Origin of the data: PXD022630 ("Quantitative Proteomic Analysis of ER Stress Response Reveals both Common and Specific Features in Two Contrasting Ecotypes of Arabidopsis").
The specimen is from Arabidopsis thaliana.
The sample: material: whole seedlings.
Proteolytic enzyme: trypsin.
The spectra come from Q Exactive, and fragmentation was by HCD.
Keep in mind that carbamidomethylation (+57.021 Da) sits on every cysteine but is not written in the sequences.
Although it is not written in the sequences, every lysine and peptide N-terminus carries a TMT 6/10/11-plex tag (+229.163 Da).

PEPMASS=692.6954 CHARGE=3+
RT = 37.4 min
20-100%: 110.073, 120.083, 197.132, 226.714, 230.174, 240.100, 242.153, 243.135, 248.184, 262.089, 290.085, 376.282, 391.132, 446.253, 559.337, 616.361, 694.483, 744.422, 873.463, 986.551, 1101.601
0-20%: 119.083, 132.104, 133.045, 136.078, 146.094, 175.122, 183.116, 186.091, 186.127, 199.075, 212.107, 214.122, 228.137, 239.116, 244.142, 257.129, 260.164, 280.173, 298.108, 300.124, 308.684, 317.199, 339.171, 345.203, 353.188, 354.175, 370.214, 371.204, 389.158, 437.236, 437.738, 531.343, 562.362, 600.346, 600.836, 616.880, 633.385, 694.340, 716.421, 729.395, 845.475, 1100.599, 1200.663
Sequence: DTLGQEINVTCEVQQL, probable, 95%
Elemental formula: C84[13C]4H147N22[15N]O32S | Calculated mass: 2075.0408 Da | Precursor error: +11.4 ppm | Explained intensity: 51% | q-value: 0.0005 | Protein: ATP synthase subunit beta, chloroplastic (atpB, P19366) | Location: 53-68 | Species: Arabidopsis thaliana | Neutral mass: 2075.064 Da | Cleavage: one end was not made by the enzyme | Residues whose order the peaks leave open: V9-Q14
Fragment assignments: 873.46 b6, 744.42 b5, 559.34 b3, 230.17 intact tag, 616.36 b4, 242.15 y2-H2O, 243.14 y2-NH3, 446.25 b2, 391.13 internal TCE, 986.55 b7, 845.48 a6, 132.10 y1, 716.42 a5, 1100.60 b8, 260.16 y2, 133.05 imm. C(cam), 371.20 internal QEI, 370.21 y3-H2O, 531.34 a3, 345.20 b1, 389.16 internal CEV, 353.19 internal QEI-H2O, 244.14 y2-NH3 isotope